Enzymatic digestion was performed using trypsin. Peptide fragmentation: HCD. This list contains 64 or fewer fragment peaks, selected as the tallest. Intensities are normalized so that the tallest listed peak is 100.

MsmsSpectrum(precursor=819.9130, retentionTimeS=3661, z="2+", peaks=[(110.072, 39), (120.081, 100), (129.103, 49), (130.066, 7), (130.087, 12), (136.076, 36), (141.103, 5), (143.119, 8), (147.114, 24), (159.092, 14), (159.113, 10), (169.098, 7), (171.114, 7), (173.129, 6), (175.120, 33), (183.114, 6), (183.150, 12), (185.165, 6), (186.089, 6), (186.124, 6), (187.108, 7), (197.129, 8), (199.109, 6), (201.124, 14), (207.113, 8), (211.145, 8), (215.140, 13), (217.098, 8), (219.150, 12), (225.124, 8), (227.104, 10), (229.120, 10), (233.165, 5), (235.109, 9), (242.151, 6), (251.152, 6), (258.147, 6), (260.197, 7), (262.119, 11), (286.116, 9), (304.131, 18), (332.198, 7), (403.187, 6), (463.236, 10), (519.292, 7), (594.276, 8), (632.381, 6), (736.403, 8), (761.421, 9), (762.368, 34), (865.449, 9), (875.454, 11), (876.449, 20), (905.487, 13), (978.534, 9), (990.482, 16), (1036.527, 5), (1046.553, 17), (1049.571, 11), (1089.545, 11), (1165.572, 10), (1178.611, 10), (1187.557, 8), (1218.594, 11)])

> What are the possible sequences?
FNAQEALEYGLIDR (near certain)

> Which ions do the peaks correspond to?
[(120.081, "imm. F"), (136.076, "imm. Y"), (175.120, "y1"), (262.119, "b2"), (736.403, "y6"), (865.449, "y7"), (978.534, "y8"), (1049.571, "y9"), (1178.611, "y10"), (1218.594, "b11-18")]
Probably mixed in: FSSVEVDLPAMMGQK, 2+, precursor 819.90. Ions: y1 147.114, b2 235.109, y3 332.198, y4 463.236, y5 594.276, y7 762.368, y8 875.454, y9 990.482, y10 1089.545